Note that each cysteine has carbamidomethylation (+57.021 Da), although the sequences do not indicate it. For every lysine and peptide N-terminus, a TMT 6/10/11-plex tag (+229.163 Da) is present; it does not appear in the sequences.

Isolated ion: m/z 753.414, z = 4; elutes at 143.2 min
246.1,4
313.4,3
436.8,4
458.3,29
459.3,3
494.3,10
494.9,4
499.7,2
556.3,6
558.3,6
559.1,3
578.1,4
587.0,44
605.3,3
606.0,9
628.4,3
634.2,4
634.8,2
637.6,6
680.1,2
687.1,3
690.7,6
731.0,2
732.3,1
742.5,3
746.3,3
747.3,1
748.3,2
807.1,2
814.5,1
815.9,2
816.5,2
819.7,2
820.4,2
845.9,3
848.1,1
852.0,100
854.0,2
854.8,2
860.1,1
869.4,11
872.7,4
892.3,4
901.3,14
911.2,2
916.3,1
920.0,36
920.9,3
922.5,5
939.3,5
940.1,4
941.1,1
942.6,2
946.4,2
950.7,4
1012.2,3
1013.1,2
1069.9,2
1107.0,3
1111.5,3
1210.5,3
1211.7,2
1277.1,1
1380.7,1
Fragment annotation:
  246.1 y2
  436.8 y6^2+
  458.3 y4
  459.3 y4 isotope
  494.3 y7^2+
  558.3 y8^2+
  587.0 y9^2+
  606.0 b10^2+
  742.5 y12-H2O^2+
  869.4 b15^2+
  901.3 y15^2+
  911.2 b16-H2O^2+
  920.0 b16^2+
  950.7 y16^2+
  1111.5 b9
Candidate: VLLEAGEGLVGLEEVTGQDGKPDAR, probability 99%
Share of listed intensity explained: 44%; Backbone bonds with an ion: 9 of 24; Order not shown by the fragments: V1-L9, G11-V15, G20-K21, P22-D23, A24-R25

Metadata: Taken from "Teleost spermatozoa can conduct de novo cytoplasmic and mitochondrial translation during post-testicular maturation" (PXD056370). Sample organism: Sparus aurata. Proteins were digested with trypsin. For these spectra the fragmentation method was CID. Expect fragment mass errors of up to 0.5 m/z.